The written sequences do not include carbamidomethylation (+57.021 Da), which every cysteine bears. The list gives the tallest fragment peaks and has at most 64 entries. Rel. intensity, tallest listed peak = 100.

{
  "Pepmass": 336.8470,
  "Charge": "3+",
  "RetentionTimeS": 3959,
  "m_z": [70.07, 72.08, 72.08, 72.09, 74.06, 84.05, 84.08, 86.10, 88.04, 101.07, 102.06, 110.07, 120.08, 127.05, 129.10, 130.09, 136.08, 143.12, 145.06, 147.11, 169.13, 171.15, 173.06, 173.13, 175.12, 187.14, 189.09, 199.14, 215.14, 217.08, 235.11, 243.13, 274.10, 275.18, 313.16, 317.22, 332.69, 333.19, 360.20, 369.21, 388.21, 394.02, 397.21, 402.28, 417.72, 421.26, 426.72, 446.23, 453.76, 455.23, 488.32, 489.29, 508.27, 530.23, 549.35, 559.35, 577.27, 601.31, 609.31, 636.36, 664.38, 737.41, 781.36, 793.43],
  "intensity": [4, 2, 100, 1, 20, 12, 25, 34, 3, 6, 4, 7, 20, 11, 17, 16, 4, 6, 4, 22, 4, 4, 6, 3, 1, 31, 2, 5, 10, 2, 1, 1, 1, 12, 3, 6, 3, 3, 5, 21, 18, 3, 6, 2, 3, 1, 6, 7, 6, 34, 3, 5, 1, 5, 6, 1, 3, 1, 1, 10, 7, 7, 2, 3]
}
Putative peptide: VGDTFRWK
How sure: 0.99
Elemental formula: C47H69N13O12
Theoretical neutral mass: 1007.5189 Da
Precursor error: +0.3 ppm
Share of listed intensity explained: 58%
Bonds covered: 7 of 7
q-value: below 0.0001
Protein match: Long-chain fatty acid transport protein 2 (Slc27a2, O35488)
Protein positions: 481-488
Observed mass: 1007.519 Da
Peak identities: [(72.08, "imm(V)"), (74.06, "y1 2+"), (84.08, "imm(K-NH3)"), (88.04, "imm(D)"), (120.08, "imm(F)"), (129.10, "a2"), (130.09, "y1-NH3"), (145.06, "internal GD-CO"), (147.11, "y1"), (173.06, "internal GD"), (189.09, "internal DT-CO"), (217.08, "internal DT"), (274.10, "internal GDT"), (333.19, "y2"), (360.20, "y5-H2O 2+"), (369.21, "y5 2+"), (417.72, "y6-H2O 2+"), (426.72, "y6 2+"), (446.23, "y7-H2O 2+"), (455.23, "y7 2+"), (489.29, "y3"), (636.36, "y4"), (737.41, "y5")]
Likely interfering peptide: TLEDFRVK, charge 3, m/z 336.52; its peaks: b2 215.14, y3 402.28, y4 549.35, y5 664.38, y6 793.43

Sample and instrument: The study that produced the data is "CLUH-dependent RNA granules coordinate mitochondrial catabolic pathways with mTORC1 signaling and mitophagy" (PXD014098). Sample organism: Mus musculus. Sample details: material: primary hepatocytes; genotype: liver-specific Cluh knockout. Peptides were generated by digestion with trypsin. Spectra were recorded on Q Exactive using HCD fragmentation.